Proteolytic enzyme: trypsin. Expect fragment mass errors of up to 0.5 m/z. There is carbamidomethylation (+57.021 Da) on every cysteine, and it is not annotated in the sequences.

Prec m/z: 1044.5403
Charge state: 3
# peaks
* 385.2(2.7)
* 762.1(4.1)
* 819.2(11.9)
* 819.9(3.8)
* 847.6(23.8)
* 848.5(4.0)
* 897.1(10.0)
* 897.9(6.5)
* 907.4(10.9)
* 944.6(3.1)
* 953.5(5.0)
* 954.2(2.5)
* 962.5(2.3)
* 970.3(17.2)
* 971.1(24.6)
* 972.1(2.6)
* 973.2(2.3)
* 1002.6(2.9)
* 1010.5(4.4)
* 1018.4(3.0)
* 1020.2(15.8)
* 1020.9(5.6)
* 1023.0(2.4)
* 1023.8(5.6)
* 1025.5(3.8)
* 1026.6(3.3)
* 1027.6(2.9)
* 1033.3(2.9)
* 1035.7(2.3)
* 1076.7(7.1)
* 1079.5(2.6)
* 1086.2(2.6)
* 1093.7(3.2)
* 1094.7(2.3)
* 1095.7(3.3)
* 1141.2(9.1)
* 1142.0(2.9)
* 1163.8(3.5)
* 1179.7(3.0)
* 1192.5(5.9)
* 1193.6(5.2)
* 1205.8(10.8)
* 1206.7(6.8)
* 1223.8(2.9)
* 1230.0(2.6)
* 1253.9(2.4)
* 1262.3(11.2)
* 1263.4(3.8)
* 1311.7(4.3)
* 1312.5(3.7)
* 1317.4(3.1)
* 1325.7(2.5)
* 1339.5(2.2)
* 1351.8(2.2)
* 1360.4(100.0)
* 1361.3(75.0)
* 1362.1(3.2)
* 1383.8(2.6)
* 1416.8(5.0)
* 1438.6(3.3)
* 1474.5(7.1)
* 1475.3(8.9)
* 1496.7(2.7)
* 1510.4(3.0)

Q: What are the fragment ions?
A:
819.2 y14²⁺
847.6 y15²⁺
897.1 y16²⁺
907.4 y24³⁺
962.5 b9-H2O
970.3 y17²⁺
1020.2 y18²⁺
1093.7 b10
1094.7 b10+i
1141.2 y20²⁺
1192.5 b11
1193.6 b11+i
1205.8 y21²⁺
1262.3 y22²⁺
1360.4 y24²⁺
1416.8 y25²⁺
1474.5 y26²⁺

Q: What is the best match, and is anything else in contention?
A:
1) LADLPVLEELVFVGNPLEEKETAEGTYR | 0.99

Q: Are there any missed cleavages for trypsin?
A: Number missed: 1, directly after K20.